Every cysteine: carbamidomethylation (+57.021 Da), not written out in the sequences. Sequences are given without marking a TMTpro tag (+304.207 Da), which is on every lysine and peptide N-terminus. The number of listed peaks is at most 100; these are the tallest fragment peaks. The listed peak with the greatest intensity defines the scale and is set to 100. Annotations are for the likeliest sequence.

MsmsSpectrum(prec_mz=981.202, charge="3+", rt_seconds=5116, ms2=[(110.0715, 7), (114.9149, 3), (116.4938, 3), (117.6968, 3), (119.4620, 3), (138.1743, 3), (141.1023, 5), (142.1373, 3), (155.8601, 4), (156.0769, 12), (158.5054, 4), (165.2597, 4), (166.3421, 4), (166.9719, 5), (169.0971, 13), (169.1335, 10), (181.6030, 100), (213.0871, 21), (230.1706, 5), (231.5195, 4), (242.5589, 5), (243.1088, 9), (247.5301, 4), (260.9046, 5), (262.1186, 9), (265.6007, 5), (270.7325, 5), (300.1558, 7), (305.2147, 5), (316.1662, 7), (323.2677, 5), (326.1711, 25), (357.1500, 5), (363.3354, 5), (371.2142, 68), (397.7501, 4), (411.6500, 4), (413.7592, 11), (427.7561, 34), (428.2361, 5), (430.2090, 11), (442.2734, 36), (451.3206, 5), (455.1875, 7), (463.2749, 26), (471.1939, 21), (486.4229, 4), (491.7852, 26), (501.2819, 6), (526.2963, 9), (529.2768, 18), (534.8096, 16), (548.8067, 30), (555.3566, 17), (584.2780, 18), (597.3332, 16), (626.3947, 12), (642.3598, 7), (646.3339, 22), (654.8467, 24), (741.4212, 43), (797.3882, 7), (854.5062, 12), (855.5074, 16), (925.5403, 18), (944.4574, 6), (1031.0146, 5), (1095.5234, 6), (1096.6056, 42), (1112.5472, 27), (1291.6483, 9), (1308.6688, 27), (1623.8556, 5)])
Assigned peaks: 156.08 = y1 +H, 243.11 = y2 +S, 357.15 = y4 +GG, 471.19 = y5 +N, 584.28 = y6 +I, 797.39 = y8 +NV, 944.46 = y9 +F, 1112.55 = y11 +PA, 442.27 = b1 +H, 555.36 = b2 +I, 626.39 = b3 +A, 741.42 = b4 +D, 371.21 = b4^2+, 854.51 = b5 +L, 427.76 = b5^2+, 925.54 = b6 +A, 463.27 = b6^2+, 491.79 = b7^2+ +G, 1096.61 = b8 +N, 548.81 = b8^2+, 597.33 = b9^2+ +P, 654.85 = b10^2+ +D, 1095.52 = y11-NH3, 1291.65 = b10-NH3, 646.33 = b10-NH3^2+, 141.10 = int(PA-CO), 169.10 = int(PA), 213.09 = int(PD), 262.12 = int(FN), 300.16 = int(IAD), 316.17 = int(PAF), 326.17 = int(PDL), 430.21 = int(PAFN), 529.28 = int(PAFNV), 642.36 = int(PAFNVI), 110.07 = imm. H, 305.21 = cleaved tag
Assignment: HIADLAGNPDLVLPVPAFNVINGGSH [0.99]
Calculated monoisotopic mass: 2940.5782 Da | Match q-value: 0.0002 | Protein: Beta-enolase (Eno3, P21550) | Residues: 133-158 | Precursor neutral mass: 2940.584 Da | Order taken from the database: L11-V15, P16-A17, N19-V20

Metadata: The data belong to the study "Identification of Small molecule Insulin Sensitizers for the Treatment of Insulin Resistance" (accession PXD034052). Sampled organism(s): Mus musculus. Conditions of this sample: multiplex: pooled TMTpro-16plex channels of mixed experimental conditions. Protease used: trypsin. Spectra were acquired by HCD fragmentation; the instrument was Orbitrap Eclipse.